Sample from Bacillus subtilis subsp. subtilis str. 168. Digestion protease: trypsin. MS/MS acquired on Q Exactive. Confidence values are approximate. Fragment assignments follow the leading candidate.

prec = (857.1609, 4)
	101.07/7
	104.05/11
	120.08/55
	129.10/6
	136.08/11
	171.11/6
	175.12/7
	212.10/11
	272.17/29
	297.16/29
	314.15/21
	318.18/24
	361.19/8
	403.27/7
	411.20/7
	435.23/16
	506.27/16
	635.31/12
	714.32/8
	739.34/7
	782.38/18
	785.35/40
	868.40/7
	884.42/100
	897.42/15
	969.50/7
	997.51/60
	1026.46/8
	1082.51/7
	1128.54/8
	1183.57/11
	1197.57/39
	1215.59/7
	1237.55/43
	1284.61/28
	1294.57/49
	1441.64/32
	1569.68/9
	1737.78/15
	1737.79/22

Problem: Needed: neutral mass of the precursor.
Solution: 3424.614 Da; that is (m/z − 1.00728) times 4.

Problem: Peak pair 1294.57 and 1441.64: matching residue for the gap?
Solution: The step is 147.07; phenylalanine (F) has residue mass 147.07 and matches it.

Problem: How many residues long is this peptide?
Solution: The peptide has 30 residues.

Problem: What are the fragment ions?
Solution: 101.07 (immonium Q), 104.05 (immonium M), 120.08 (immonium F), 136.08 (immonium Y), 171.11 (int. AV), 175.12 (y1), 212.10 (int. NP), 272.17 (y2), 297.16 (int. PAQ), 361.19 (int. FVN), 411.20 (int. NPAQ), 435.23 (y3), 506.27 (y4), 635.31 (y5), 714.32 (b6), 782.38 (y6), 785.35 (b7), 884.42 (b8), 897.42 (y7), 997.51 (b9), 1026.46 (y8), 1128.54 (b10), 1197.57 (b11-H2O), 1215.59 (b11), 1237.55 (y10), 1294.57 (y11), 1441.64 (y12), 1569.68 (y13), 1737.79 (y15)

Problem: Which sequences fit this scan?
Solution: ARQENDAVIMSIFVNPAQFGPNEDFEAYPR [0.99]

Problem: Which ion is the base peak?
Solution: You are looking at b8 at m/z 884.42, which corresponds to the first 8 residues (ARQENDAV), charge 1+.

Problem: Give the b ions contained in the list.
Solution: b6, b7, b8, b9, b10 and b11.

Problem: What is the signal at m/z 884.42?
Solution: You are looking at b8 at m/z 884.42, which corresponds to the first 8 residues (ARQENDAV), charge 1+.

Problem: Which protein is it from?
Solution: Pantothenate synthetase (panC, P52998), residues 44 to 73.